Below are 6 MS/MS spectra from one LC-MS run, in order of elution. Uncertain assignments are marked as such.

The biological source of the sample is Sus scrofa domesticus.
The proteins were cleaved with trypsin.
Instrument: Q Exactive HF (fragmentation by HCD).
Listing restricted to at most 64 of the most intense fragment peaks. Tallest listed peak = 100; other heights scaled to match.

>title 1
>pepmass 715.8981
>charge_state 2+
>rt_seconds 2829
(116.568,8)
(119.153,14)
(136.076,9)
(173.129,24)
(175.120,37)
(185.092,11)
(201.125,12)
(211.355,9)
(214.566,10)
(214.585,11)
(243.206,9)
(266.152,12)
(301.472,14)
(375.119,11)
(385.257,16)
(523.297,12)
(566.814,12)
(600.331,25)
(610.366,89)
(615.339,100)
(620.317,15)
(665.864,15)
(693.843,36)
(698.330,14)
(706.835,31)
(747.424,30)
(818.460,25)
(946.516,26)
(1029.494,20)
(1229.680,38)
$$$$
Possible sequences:
1) VTPSVQAHPQPIR selected as M+1 | 99%
Explained intensity: 66%
Neutral mass: 1429.782 Da (M+1 peak)
Assigned peaks:
a2+: 173.129
y1+: 175.120
int(PS): 185.092
b2+: 201.125
y3+: 385.257
y9++: 523.297
y10++: 566.814
y5+: 610.366
y11++: 615.339
int(PSVQAH): 620.317
y12++: 665.864
y6+: 747.424
y7+: 818.460
y8+: 946.516
y11+: 1229.680

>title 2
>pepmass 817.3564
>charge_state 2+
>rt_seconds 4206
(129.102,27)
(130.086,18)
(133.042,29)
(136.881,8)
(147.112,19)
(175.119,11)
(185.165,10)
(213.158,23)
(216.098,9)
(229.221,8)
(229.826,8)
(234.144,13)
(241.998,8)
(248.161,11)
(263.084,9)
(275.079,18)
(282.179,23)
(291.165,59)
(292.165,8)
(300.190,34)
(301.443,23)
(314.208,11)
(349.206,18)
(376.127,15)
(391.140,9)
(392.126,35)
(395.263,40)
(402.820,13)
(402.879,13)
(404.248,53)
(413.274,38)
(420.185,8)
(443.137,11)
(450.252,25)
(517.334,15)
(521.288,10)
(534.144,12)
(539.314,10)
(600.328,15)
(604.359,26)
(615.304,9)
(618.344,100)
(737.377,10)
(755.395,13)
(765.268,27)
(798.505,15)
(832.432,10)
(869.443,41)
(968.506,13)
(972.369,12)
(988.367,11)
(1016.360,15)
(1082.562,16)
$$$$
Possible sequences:
1) C[Pyro-carbamidomethyl]FTC[Carbamidomethyl]NVNHPATTTK | 70%
Neutral mass: 1632.698 Da
Assigned peaks:
y1-H2O+: 129.102
y1-NH3+: 130.086
immonium C(cam): 133.042
y1+: 147.112
y2+: 248.161
a2+: 263.084
y3+: 349.206
int(TC[Carbamidomethyl]N): 376.127
b3+: 392.126
y4+: 450.252
y5+: 521.288
b4-H2O+: 534.144
y6-H2O+: 600.328
y6+: 618.344
y7-H2O+: 737.377
y7+: 755.395
b6+: 765.268
y8+: 869.443
y9+: 968.506
a8+: 988.367
b8+: 1016.360
y10+: 1082.562

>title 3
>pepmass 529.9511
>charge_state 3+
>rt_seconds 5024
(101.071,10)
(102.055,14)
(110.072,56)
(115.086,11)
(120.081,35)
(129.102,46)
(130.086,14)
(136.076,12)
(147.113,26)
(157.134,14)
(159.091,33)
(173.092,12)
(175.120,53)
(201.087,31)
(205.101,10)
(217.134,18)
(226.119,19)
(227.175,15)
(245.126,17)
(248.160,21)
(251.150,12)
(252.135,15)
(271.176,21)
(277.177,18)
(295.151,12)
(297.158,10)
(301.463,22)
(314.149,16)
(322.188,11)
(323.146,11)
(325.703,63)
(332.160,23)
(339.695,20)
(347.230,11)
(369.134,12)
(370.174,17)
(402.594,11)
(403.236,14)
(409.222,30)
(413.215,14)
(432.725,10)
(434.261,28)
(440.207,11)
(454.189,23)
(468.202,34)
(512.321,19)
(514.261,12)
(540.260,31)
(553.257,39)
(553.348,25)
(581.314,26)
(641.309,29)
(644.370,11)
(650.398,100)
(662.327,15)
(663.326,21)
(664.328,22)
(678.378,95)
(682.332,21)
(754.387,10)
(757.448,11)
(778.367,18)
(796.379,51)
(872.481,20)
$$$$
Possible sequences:
1) VC[Carbamidomethyl]AHITNIPFSVTK selected as M+1 | 99%
Explained intensity: 38%
Neutral mass: 1586.831 Da (M+1 peak)
Assigned peaks:
immonium H: 110.072
immonium F: 120.081
y1-H2O+: 129.102
y1-NH3+: 130.086
y1+: 147.113
y2+: 248.160
int(PFS-H2O): 314.149
int(AHI): 322.188
int(PFS): 332.160
y6++: 339.695
y3+: 347.230
int(C[Carbamidomethyl]AH): 369.134
y4+: 434.261
a4+: 440.207
b4+: 468.202
b6-H2O+: 664.328
y6+: 678.378
b6+: 682.332
b7-H2O+: 778.367
b7+: 796.379

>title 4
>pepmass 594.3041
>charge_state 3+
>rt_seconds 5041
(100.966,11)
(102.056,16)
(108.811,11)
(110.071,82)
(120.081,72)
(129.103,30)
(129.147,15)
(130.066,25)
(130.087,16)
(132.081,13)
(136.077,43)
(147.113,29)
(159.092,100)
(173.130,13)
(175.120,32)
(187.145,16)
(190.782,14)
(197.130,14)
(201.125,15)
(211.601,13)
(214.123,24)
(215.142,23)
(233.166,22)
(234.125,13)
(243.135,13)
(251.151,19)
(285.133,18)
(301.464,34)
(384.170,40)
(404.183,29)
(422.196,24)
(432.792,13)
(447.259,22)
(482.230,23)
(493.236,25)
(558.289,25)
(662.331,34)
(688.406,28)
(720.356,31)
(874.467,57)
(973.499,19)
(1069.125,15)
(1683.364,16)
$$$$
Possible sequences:
1) HFHALGGWGELQNSVK selected as M+1 | 99%
Explained intensity: 59%
Neutral mass: 1779.890 Da (M+1 peak)
Assigned peaks:
immonium E: 102.056
immonium H: 110.071
immonium F: 120.081
y1-H2O+: 129.103
y1-NH3+: 130.087
y1+: 147.113
immonium W: 159.092
b3++: 211.601
int(EL-CO): 215.142
int(EL): 243.135
b2+: 285.133
b3-H2O+: 404.183
b3+: 422.196
y4+: 447.259
b9++: 482.230
b4+: 493.236
y5-NH3+: 558.289
y6+: 688.406
b7+: 720.356
y8+: 874.467

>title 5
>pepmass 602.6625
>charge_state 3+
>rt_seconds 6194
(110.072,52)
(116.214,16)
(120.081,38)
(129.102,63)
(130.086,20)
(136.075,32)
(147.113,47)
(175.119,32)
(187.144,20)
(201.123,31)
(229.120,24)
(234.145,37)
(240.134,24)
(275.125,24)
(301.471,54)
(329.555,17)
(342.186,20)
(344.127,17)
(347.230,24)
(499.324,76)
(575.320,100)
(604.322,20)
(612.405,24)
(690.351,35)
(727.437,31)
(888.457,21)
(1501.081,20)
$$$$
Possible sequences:
1) KGSLLIDSSTIDPMISK selected as M+1 | 99%
Explained intensity: 60%
Neutral mass: 1804.966 Da (M+1 peak)
Assigned peaks:
y1-H2O+: 129.102
y1-NH3+: 130.086
y1+: 147.113
int(SL): 201.123
int(ID): 229.120
y2+: 234.145
int(PMI): 342.186
int(DPM): 344.127
y3+: 347.230
b5+: 499.324
y5+: 575.320
b6+: 612.405
y6+: 690.351
b7+: 727.437

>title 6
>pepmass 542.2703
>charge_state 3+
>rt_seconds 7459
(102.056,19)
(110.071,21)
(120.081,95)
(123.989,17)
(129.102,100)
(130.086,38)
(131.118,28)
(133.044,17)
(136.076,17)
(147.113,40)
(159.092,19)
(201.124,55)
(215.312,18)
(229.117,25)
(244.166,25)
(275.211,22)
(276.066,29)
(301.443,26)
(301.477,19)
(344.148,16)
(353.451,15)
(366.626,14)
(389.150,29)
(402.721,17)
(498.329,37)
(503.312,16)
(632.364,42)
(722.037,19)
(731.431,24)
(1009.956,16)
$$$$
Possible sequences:
1) LC[Carbamidomethyl]DLEDFVEDLKK selected as M+1 | 99%
Explained intensity: 52%
Neutral mass: 1623.789 Da (M+1 peak)
Assigned peaks:
immonium E: 102.056
immonium F: 120.081
y1-H2O+: 129.102
y1-NH3+: 130.086
immonium C(cam): 133.044
y1+: 147.113
y2+: 275.211
int(VED): 344.148
b3+: 389.150
y4+: 503.312
y5+: 632.364
y6+: 731.431